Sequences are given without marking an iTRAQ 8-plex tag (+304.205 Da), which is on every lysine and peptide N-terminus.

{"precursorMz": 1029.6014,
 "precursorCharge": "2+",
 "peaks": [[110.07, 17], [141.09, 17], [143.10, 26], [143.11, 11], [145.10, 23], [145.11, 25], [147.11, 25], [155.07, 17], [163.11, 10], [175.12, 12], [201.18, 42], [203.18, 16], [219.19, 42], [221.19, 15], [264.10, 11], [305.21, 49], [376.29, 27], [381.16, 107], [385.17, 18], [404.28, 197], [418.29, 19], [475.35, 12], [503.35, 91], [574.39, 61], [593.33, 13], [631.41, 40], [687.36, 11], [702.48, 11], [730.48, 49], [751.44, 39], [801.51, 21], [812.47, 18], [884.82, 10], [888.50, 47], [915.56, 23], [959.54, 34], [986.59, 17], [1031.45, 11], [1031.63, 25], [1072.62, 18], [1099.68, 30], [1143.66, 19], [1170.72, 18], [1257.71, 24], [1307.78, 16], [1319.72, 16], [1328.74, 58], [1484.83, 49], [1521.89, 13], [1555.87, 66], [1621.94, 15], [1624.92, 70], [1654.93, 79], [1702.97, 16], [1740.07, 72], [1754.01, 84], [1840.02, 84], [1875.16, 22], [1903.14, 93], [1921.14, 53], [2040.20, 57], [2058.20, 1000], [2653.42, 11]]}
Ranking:
  VVAGVANALAHKYH 99%
Chemical formula: C80[13C]14H152N26[15N]2O23
Theoretical neutral mass: 2057.1996 Da
Precursor mass error: -5.5 ppm
Matched intensity: 70%
Cleavages seen: 13 of 13
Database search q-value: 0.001
Measured neutral mass: 2057.188 Da
Residues whose order the peaks leave open: none
Annotated peaks: immonium H 110.07; whole tag 305.21; a1 376.29; b1 404.28; a2 475.35; b2 503.35; b3 574.39; b4 631.41; a5 702.48; b5 730.48; y3 751.44; b6 801.51; y4 888.50; b7 915.56; y5 959.54; b8 986.59; y6 1072.62; b9 1099.68; y7 1143.66; b10 1170.72; y8 1257.71; b11 1307.78; y9 1328.74; y11 1484.83; y12 1555.87; y13 1654.93; b12 1740.07; b13 1903.14; precursor 2058.20

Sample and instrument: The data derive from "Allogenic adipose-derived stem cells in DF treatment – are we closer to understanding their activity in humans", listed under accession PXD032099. Material from Homo sapiens was analysed. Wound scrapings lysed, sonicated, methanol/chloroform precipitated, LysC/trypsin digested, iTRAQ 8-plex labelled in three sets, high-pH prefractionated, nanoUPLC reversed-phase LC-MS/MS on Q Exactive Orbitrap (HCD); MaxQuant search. Protease used: trypsin. The instrument used was Q Exactive. Fragments with a clear isotope pattern were recalculated as singly charged ions.